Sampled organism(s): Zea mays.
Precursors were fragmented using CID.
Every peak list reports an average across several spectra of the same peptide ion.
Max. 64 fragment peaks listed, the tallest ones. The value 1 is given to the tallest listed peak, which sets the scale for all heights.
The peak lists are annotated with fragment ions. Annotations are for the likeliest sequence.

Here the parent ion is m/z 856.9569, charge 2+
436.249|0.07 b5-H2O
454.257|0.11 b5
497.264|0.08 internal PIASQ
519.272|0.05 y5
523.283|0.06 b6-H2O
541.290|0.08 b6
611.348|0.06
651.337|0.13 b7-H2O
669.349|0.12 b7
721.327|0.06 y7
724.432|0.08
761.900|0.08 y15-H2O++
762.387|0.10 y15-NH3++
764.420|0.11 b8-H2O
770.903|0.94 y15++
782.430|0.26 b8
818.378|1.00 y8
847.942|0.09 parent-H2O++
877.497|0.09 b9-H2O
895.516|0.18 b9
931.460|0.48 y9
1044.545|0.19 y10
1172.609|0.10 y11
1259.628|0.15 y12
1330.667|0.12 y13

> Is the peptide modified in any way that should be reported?
No modification to report.

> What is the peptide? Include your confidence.
TAPIASQILPSDSDGIK
Est. probability: 0.99
Alternative assignments: n/a

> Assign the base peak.
At m/z 818.378 the ion is y8, which denotes the last 8 residues (PSDSDGIK), charge 1+.

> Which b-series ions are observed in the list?
b5, b6, b7, b8 and b9.